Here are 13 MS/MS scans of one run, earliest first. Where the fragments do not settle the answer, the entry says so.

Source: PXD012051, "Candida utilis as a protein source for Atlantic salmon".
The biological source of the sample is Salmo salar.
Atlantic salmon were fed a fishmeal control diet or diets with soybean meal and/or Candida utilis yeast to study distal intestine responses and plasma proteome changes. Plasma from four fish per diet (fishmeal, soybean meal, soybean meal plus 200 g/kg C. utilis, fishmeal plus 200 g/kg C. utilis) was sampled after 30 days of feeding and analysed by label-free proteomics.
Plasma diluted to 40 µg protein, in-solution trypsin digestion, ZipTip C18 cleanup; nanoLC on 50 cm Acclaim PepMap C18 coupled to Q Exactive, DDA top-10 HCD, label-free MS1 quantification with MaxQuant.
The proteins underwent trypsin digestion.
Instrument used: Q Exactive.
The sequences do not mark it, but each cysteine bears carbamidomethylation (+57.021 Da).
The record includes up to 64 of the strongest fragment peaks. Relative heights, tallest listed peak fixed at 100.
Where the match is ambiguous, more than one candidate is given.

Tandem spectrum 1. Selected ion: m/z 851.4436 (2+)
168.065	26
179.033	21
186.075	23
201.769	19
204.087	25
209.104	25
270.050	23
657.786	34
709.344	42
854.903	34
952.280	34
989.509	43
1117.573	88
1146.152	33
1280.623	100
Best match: IVAHYQGDEKNAVTR picked at isotope +1 (prob. 90%)
Observed mass: 1700.873 Da (M+1 peak)
Assigned peaks: 989.509 y9, 1117.573 y10 +Q, 1280.623 y11 +Y, 709.344 y12++ +H, 209.104 internal AH

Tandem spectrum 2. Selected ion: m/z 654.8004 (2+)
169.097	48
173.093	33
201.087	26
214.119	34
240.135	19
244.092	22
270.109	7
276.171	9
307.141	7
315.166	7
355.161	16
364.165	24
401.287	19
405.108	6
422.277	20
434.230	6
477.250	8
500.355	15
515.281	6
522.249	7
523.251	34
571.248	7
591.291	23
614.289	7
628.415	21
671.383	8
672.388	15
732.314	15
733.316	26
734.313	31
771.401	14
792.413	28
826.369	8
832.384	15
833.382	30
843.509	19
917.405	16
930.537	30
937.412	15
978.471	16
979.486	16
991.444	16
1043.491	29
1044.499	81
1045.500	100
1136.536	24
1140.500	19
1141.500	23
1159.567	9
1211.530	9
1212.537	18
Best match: PAADQCEDFKK (prob. 85%)
Observed mass: 1307.586 Da
Assigned peaks: 422.277 y3 +FKK, 826.369 y6 +CED, 1140.500 y9 +ADQ, 1211.530 y10 +A, 169.097 b2 +PA, 240.135 b3 +A, 355.161 b4 +D, 937.412 y7-NH3, 1141.500 y9 13C

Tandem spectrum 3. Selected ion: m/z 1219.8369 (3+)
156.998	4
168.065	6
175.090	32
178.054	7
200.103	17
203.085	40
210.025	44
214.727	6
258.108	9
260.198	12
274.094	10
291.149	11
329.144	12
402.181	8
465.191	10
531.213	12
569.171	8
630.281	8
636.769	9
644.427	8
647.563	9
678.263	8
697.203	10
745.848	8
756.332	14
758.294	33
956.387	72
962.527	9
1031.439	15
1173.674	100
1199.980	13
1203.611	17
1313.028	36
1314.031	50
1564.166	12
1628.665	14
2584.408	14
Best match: AMAQEKDEQPEAGGCTHASEQMGVLCPTGCELK with a calcium ion in place of two protons (+37.947 Da); the site is not settled (prob. 40%)
Observed mass: 3656.489 Da
Assigned peaks: 260.198 y2 +LK, 1314.031 y24++, 1564.166 y28++, 1628.665 y29++ +E, 203.085 b2 +AM, 402.181 b4 +AQ, 531.213 b5 +E, 1031.439 b9, 956.387 b18++, 756.332 b7-H2O, 175.090 a2, 258.108 internal EAG, 329.144 internal AQE

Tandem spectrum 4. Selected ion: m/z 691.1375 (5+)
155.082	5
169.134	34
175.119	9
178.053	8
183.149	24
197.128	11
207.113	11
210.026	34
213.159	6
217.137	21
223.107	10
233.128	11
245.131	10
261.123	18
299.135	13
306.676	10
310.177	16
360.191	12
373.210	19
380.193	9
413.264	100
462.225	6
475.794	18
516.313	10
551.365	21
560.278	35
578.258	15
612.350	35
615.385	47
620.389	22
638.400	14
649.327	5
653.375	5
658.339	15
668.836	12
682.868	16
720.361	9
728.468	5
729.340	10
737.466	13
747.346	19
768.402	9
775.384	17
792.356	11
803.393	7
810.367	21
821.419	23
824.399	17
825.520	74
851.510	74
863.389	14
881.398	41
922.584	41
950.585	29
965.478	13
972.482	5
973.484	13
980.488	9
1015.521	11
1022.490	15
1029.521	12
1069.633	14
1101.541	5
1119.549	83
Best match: ELHSEVDAVFSYENHLYM(+15.99)IKDDKVYVYK picked at isotope +1 (prob. 45%) / ELHSEVDAVFSYEN(+0.98)HLYM(+15.99)IKDDKVYVYK (prob. 40%)
A deamidated peptide is hard to tell from a heavier isotope of the unmodified one.
Observed mass: 3450.651 Da (M+1 peak)
Assigned peaks (top candidate): 310.177 y2 +YK, 1029.521 y8, 775.384 y18+++, 824.399 y19+++ +F, 380.193 b3 +ELH, 810.367 b7, 881.398 b8 +A, 980.488 b9 +V, 578.258 b5-H2O, 792.356 b7-H2O, 863.389 b8-H2O

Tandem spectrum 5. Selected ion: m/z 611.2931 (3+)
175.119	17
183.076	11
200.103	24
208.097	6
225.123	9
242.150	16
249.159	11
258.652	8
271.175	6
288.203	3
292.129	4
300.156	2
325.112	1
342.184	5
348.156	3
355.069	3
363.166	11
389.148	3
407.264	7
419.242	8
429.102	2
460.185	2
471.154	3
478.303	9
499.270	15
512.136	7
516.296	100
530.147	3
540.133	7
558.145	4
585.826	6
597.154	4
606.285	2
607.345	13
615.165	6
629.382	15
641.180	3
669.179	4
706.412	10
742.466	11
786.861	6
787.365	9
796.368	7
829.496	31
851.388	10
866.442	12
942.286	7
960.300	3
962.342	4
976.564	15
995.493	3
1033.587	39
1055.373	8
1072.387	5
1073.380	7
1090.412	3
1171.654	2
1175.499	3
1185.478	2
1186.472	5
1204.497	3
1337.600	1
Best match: AQYISDGTECVEAFLK picked at isotope +1 (prob. 99%)
Observed mass: 1830.857 Da (M+1 peak)
Assigned peaks: 407.264 y3 +FLK, 478.303 y4 +A, 607.345 y5 +E, 706.412 y6 +V, 866.442 y7 +C, 995.493 y8 +E, 200.103 b2 +AQ, 363.166 b3 +Y, 1337.600 y12-H2O, 183.076 b2-NH3

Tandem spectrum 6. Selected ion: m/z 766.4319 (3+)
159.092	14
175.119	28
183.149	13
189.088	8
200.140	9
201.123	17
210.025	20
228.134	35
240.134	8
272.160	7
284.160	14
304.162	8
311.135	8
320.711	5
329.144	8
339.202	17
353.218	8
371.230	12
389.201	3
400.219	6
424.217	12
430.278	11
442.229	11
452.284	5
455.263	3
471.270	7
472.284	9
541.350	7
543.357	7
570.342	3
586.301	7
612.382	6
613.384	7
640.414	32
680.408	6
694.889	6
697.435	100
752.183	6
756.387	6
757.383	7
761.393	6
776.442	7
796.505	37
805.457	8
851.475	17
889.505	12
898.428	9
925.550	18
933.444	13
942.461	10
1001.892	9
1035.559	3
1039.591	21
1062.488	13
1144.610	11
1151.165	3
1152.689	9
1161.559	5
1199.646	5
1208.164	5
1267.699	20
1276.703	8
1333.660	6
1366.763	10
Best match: STISAVWGKVDINEVGPLALAR picked at isotope +1 (prob. 99%)
Observed mass: 2296.274 Da (M+1 peak)
Assigned peaks: 175.119 y1 +R, 430.278 y4 +ALA, 543.357 y5 +L, 640.414 y6 +P, 320.711 y6++, 697.435 y7 +G, 796.505 y8 +V, 925.550 y9 +E, 1039.591 y10 +N, 1152.689 y11 +I, 1267.699 y12 +D, 1366.763 y13 +V, 776.442 y15++ +GK, 189.088 b2 +ST, 389.201 b4 +IS, 1144.610 b11, 680.408 y7-NH3, 284.160 b3-H2O, 442.229 b5-H2O, 200.140 internal IN-CO, 201.123 internal IS, 228.134 internal IN, 272.160 internal ISA, 339.202 internal GPLA, 371.230 internal ISAV, 400.219 internal GKVD, 471.270 internal VWGK, 159.092 imm. W

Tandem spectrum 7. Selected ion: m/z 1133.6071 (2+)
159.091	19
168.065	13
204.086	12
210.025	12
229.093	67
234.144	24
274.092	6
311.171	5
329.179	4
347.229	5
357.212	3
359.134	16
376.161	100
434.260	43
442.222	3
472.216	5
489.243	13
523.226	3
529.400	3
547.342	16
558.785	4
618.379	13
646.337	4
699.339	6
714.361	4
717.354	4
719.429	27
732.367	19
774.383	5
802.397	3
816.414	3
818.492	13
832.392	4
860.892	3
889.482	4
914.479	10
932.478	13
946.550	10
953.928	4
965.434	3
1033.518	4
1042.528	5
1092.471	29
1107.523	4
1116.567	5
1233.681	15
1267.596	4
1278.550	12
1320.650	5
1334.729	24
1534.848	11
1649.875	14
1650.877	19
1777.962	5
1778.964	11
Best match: NNFLKDSITTWQVTAISLSK (prob. 75%)
Observed mass: 2265.200 Da
Assigned peaks: 234.144 y2 +SK, 347.229 y3 +L, 434.260 y4 +S, 547.342 y5 +I, 618.379 y6 +A, 719.429 y7 +T, 818.492 y8 +V, 946.550 y9 +Q, 1233.681 y11 +TW, 1334.729 y12 +T, 1534.848 y14 +SI, 1649.875 y15 +D, 1777.962 y16 +K, 889.482 y16++, 229.093 b2 +NN, 376.161 b3 +F, 489.243 b4 +L, 732.367 b6 +KD, 932.478 b8 +SI, 1033.518 b9 +T, 1320.650 b11 +TW, 774.383 b13++ +QV, 359.134 b3-NH3, 472.216 b4-NH3, 714.361 b6-H2O, 914.479 b8-H2O, 1116.567 b10-H2O, 558.785 b10-H2O++, 816.414 b14-NH3++, 311.171 internal QVT-H2O, 329.179 internal QVT, 357.212 internal LKD, 159.091 imm. W, 1650.877 y15 13C

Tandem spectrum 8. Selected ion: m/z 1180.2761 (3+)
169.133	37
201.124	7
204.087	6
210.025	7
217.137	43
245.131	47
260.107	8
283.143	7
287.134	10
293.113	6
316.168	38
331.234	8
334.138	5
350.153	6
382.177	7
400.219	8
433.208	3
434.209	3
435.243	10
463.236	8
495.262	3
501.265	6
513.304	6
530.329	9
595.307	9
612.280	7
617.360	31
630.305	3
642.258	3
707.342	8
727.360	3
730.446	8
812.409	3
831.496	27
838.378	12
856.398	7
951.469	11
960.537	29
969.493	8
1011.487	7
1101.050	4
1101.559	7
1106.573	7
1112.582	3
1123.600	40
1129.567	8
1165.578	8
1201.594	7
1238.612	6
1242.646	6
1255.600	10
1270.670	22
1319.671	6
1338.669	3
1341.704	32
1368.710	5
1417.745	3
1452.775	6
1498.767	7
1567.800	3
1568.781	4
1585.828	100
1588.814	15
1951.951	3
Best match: none found
Observed mass: 3537.806 Da

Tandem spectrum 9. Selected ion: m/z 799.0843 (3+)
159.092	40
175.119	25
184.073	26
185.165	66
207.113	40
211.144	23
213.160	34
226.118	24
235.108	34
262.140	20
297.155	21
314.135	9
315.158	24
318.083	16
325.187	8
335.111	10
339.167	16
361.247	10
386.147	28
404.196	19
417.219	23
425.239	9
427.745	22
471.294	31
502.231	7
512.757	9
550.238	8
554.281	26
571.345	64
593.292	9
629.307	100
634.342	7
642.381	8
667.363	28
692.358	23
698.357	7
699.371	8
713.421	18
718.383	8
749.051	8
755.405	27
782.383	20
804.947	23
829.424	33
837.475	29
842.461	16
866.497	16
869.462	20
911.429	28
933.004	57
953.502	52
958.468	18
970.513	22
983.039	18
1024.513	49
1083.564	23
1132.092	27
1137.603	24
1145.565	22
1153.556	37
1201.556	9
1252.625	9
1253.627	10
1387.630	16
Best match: MPDSVQQVLENWIPPLRSER picked at isotope +1 (prob. 90%)
Observed mass: 2394.231 Da (M+1 peak)
Assigned peaks: 175.119 y1 +R, 427.745 y7++, 634.342 y10++ +NWI, 755.405 y12++ +LE, 804.947 y13++ +V, 933.004 y15++ +QQ, 1083.564 y18++ +DSV, 1132.092 y19++ +P, 159.092 imm. W

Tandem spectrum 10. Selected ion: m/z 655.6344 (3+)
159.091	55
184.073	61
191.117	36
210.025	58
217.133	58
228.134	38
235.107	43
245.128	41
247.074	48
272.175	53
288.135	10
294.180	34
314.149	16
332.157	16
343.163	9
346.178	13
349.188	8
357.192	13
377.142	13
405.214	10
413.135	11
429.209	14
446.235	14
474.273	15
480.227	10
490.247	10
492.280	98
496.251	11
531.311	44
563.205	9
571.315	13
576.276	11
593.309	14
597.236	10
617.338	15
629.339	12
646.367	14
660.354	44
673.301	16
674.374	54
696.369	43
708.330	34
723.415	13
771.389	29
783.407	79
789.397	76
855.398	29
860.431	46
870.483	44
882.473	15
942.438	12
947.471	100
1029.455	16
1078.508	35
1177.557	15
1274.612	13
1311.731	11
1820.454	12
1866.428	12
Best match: MDFPSIPFSSFDFNQGK picked at isotope +1 (prob. 90%)
Observed mass: 1963.881 Da (M+1 peak)
Assigned peaks: 446.235 y4, 593.309 y5 +F, 708.330 y6 +D, 855.398 y7 +F, 942.438 y8 +S, 1029.455 y9 +S, 247.074 b2 +MD, 429.209 y4-NH3, 576.276 y5-NH3, 673.301 b6-H2O

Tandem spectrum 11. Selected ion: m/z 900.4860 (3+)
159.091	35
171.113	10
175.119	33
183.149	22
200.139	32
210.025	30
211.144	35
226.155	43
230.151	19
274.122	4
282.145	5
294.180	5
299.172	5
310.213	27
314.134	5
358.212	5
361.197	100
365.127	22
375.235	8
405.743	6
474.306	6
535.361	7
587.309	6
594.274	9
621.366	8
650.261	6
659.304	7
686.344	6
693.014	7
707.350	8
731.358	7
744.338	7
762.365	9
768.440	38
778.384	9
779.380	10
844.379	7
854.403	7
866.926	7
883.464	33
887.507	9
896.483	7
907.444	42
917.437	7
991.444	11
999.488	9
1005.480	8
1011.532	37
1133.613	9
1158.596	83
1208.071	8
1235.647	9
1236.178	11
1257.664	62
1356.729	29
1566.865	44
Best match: TKGFCIAEPKPLVVFQDFFVSLR picked at isotope +1 (prob. 99%)
Observed mass: 2698.436 Da (M+1 peak)
Assigned peaks: 175.119 y1 +R, 375.235 y3 +SL, 474.306 y4 +V, 621.366 y5 +F, 768.440 y6 +F, 883.464 y7 +D, 1011.532 y8 +Q, 1158.596 y9 +F, 1257.664 y10 +V, 1356.729 y11 +V, 1566.865 y13 +PL, 230.151 b2 +TK, 594.274 b5 +GFC, 707.350 b6 +I, 778.384 b7 +A, 907.444 b8 +E, 358.212 y3-NH3, 887.507 y15-H2O++, 183.149 internal PL-CO, 211.144 internal PL, 226.155 internal PK, 274.122 internal CI, 310.213 internal PLV, 365.127 internal GFC, 535.361 internal PKPLV

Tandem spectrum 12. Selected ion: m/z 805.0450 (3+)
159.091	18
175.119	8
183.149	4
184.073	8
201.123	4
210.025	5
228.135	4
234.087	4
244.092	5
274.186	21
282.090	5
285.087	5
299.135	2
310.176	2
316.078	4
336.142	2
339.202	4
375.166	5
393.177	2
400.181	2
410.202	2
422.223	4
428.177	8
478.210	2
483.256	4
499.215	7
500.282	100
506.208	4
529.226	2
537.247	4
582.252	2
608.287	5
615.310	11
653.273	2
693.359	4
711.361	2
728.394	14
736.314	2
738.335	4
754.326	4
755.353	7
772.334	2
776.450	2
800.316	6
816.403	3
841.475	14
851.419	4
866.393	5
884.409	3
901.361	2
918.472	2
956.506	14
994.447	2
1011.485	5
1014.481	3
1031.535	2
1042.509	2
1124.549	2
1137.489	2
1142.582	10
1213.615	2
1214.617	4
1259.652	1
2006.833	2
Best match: GSFTMFTPSNEAWDLLDPEVR picked at isotope +1 (prob. 98%)
Observed mass: 2412.113 Da (M+1 peak)
Assigned peaks: 175.119 y1 +R, 274.186 y2 +V, 500.282 y4 +PE, 615.310 y5 +D, 728.394 y6 +L, 841.475 y7 +L, 956.506 y8 +D, 1142.582 y9 +W, 1213.615 y10 +A, 393.177 b4, 772.334 b7 +MFT, 483.256 y4-NH3, 711.361 y6-NH3, 375.166 b4-H2O, 506.208 b5-H2O, 653.273 b6-H2O, 754.326 b7-H2O, 244.092 internal NE, 299.135 internal PSN, 400.181 internal TPSN, 428.177 internal PSNE, 499.215 internal PSNEA, 159.091 imm. W, 1214.617 y10 13C

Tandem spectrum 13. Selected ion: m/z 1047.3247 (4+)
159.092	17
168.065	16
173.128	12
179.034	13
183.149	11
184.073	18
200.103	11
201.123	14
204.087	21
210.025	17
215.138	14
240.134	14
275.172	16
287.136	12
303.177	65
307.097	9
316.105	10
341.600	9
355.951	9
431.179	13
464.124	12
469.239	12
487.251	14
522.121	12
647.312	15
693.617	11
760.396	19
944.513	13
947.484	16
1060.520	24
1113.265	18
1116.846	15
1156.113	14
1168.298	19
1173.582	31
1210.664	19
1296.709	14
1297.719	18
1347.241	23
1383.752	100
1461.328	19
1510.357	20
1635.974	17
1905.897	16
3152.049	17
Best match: VSAQTVETTSYVLLTGLIKAKHNYALPIINWLTQDQR picked at isotope +1 (prob. 90%)
Observed mass: 4185.270 Da (M+1 peak)
Assigned peaks: 303.177 y2 +QR, 647.312 y5 +TQD, 760.396 y6 +L, 1060.520 y8 +NW, 1173.582 y9 +I, 1383.752 y11 +PI, 1296.709 y22++, 1347.241 y23++ +T, 487.251 b5, 240.134 b3-H2O, 469.239 b5-H2O, 173.128 internal TV-CO, 200.103 internal AQ, 201.123 internal TV, 215.138 internal LT, 287.136 internal SAQ, 159.092 imm. W